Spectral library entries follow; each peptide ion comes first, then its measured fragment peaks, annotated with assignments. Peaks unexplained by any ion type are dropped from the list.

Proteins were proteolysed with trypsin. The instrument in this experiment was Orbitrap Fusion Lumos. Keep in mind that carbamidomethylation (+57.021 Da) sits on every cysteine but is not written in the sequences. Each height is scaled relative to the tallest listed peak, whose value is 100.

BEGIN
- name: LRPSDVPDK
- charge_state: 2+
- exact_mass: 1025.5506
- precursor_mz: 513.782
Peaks
- '129.102' '12' "y1-H2O"
- '130.086' '12' "y1-NH3"
- '147.112' '23' "y1"
- '185.091' '2' "PS internal"
- '213.087' '9' "PD internal"
- '244.128' '2' "y2-H2O"
- '253.166' '14' "b2-NH3"
- '262.138' '11' "y2"
- '270.192' '9' "b2"
- '300.117' '3' "PSD internal"
- '341.182' '6' "y3-H2O"
- '359.191' '44' "y3"
- '399.184' '2' "PSDV internal"
- '458.257' '18' "y4"
- '504.781' '2' "prec-H2O²⁺"
- '569.303' '100' "b5"
- '611.262' '2' "PSDVPD internal"
- '640.373' '6' "a6"
- '668.371' '59' "b6"
- '757.370' '10' "y7"
- '880.450' '32' "b8"
END
How sure: 0.99

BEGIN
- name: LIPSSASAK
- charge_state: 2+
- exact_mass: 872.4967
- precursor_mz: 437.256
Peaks
- '129.102' '14' "y1-H2O"
- '130.086' '3' "y1-NH3"
- '147.112' '10' "y1"
- '157.097' '5' "PS-CO internal"
- '185.092' '10' "PS internal"
- '199.180' '45' "a2"
- '218.151' '4' "y2"
- '227.176' '7' "b2"
- '272.125' '5' "PSS internal"
- '305.183' '4' "y3"
- '343.160' '4' "PSSA internal"
- '463.247' '14' "y5"
- '550.284' '38' "y6"
- '629.330' '6' "y7-H2O"
- '647.333' '100' "y7"
END
How sure: 0.99

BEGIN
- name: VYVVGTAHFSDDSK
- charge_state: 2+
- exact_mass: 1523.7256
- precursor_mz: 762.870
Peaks
- '110.071' '9' "imm. H"
- '129.102' '16' "y1-H2O"
- '136.075' '70' "imm. Y"
- '147.112' '13' "y1"
- '216.134' '5' "y2-H2O"
- '234.144' '20' "y2"
- '235.144' '72' "a2"
- '263.138' '100' "b2"
- '349.168' '8' "y3"
- '362.207' '43' "b3"
- '698.300' '18' "y6"
- '704.830' '8' "y13-NH3²⁺"
- '835.357' '33' "y7"
- '1007.446' '9' "y9"
- '1047.450' '8' "y10-NH3"
- '1064.465' '76' "y10"
- '1163.530' '84' "y11"
- '1262.605' '41' "y12"
END
How sure: 0.99

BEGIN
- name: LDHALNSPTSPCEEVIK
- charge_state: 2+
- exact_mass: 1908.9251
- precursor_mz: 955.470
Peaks
- '110.071' '38' "imm. H"
- '129.102' '10' "y1-H2O"
- '130.086' '7' "y1-NH3"
- '147.113' '20' "y1"
- '181.110' '6' "HA-CO internal"
- '209.103' '27' "HA internal"
- '230.096' '5' "PC-CO internal"
- '253.092' '11' "DH internal"
- '258.089' '18' "PC internal"
- '260.197' '18' "y2"
- '322.187' '5' "HAL internal"
- '324.129' '18' "DHA internal"
- '348.167' '28' "b3-H2O"
- '359.266' '5' "y3"
- '366.177' '100' "b3"
- '387.133' '25' "PCE internal"
- '409.218' '22' "a4"
- '419.123' '4' "CEE internal"
- '419.203' '15' "b4-H2O"
- '436.232' '6' "HALN internal"
- '437.214' '87' "b4"
- '488.306' '11' "y4"
- '516.175' '43' "PCEE internal"
- '522.305' '9' "a5"
- '532.288' '5' "b5-H2O"
- '550.299' '33' "b5"
- '615.243' '30' "PCEEV internal"
- '617.348' '6' "y5"
- '638.292' '6' "b12-H2O²⁺"
- '664.339' '23' "b6"
- '728.327' '11' "PCEEVI internal"
- '733.367' '8' "b7-H2O"
- '751.370' '27' "b7"
- '874.431' '61' "y7"
- '961.467' '17' "y8"
- '1018.497' '19' "b10-H2O"
- '1036.506' '9' "b10"
- '1062.507' '6' "y9"
- '1159.563' '55' "y10"
- '1246.596' '31' "y11"
- '1343.619' '7' "y12-NH3"
- '1360.641' '29' "y12"
- '1473.719' '22' "y13"
- '1544.760' '8' "y14"
- '1551.673' '6' "b14"
END
How sure: 0.99

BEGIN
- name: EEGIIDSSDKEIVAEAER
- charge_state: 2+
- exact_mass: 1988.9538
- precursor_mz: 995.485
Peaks
- '129.112' '2' "imm. R"
- '143.118' '19' "GI-CO internal"
- '171.112' '4' "GI internal"
- '175.119' '18' "y1"
- '201.123' '2' "ID-CO internal"
- '229.119' '3' "ID internal"
- '231.098' '6' "a2"
- '241.082' '32' "b2-H2O"
- '244.128' '2' "DK internal"
- '259.092' '11' "b2"
- '287.133' '3' "y2-NH3"
- '298.102' '24' "b3-H2O"
- '300.153' '5' "EGI internal"
- '304.160' '2' "y2"
- '316.113' '50' "b3"
- '375.197' '18' "y3"
- '401.202' '25' "a4"
- '411.186' '17' "b4-H2O"
- '429.196' '23' "b4"
- '504.243' '6' "y4"
- '524.270' '4' "b5-H2O"
- '575.276' '31' "y5"
- '674.345' '29' "y6"
- '787.431' '39' "y7"
- '916.474' '37' "y8"
- '1044.568' '47' "y9"
- '1159.596' '13' "y10"
- '1246.629' '22' "y11"
- '1315.638' '9' "y12-H2O"
- '1333.655' '56' "y12"
- '1430.677' '9' "y13-H2O"
- '1448.683' '100' "y13"
- '1544.747' '3' "y14-NH3"
- '1561.769' '85' "y14"
- '1731.878' '14' "y16"
END
How sure: 0.99

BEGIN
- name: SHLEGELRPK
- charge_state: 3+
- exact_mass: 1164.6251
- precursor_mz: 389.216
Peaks
- '102.055' '26' "imm. E"
- '110.071' '32' "imm. H"
- '112.086' '5' "imm. R-NH3"
- '129.102' '16' "y1-H2O"
- '130.086' '9' "y1-NH3"
- '147.113' '13' "y1"
- '187.071' '3' "EG internal"
- '197.103' '26' "a2"
- '207.089' '9' "b2-H2O"
- '215.139' '20' "LE-CO internal"
- '223.156' '10' "HL-CO internal"
- '225.098' '100' "b2"
- '226.154' '8' "y2-H2O"
- '243.134' '8' "LE internal"
- '244.164' '18' "y2"
- '251.149' '11' "HL internal"
- '270.190' '9' "LR internal"
- '320.172' '6' "b3-H2O"
- '338.182' '34' "b3"
- '382.257' '6' "y3-H2O"
- '383.240' '8' "y3-NH3"
- '400.267' '23' "y3"
- '456.257' '7' "GELR internal"
- '467.230' '5' "b4"
- '495.342' '4' "y4-H2O"
- '496.325' '10' "y4-NH3"
- '513.350' '59' "y4"
- '524.249' '11' "b5"
- '624.380' '4' "y5-H2O"
- '642.391' '7' "y5"
- '653.280' '4' "b6"
- '699.415' '50' "y6"
- '810.443' '14' "y7-H2O"
- '828.459' '28' "y7"
- '1078.597' '14' "y9"
END
How sure: 0.99